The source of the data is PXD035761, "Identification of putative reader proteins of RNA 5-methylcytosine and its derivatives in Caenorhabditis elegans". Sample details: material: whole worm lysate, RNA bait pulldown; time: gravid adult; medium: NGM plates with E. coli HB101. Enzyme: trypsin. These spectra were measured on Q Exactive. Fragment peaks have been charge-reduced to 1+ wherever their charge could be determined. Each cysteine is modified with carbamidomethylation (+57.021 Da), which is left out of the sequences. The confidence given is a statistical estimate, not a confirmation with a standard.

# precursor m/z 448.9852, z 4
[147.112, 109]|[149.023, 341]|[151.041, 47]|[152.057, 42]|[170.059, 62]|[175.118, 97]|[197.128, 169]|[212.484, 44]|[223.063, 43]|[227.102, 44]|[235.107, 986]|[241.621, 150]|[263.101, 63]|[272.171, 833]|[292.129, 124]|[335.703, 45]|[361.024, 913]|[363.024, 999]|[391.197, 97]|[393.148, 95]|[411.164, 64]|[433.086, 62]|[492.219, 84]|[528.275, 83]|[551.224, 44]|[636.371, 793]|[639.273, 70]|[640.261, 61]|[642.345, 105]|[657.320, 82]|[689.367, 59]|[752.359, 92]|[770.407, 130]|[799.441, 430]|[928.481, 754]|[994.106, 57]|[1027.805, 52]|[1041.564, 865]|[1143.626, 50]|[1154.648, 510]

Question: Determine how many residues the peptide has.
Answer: 15 amino acid residues.

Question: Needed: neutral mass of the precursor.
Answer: 1791.912 Da = 4 × (m/z − 1.00728).

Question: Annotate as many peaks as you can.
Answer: 175.118: y1 +R | 272.171: y2 +P | 335.703: y5^2 +RIE | 799.441: y6 +E | 928.481: y7 +E | 1041.564: y8 +L | 1154.648: y9 +L | 642.345: y10^2 +E | 411.164: b4 | 639.273: b6 +VE | 752.359: b7 +L | 393.148: b4-H2O | 492.219: b5-H2O | 227.102: internal-EP | 528.275: internal-LEER

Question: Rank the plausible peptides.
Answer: DGHTVELLEERIEPR
Certainty: confident, 99%

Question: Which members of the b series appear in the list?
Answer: b4, b6 and b7.

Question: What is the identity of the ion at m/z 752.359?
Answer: m/z: 752.359 | Ion: b7 | Description: the first 7 residues (DGHTVEL), charge 1+

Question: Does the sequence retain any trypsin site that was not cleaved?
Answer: 1 (after R11).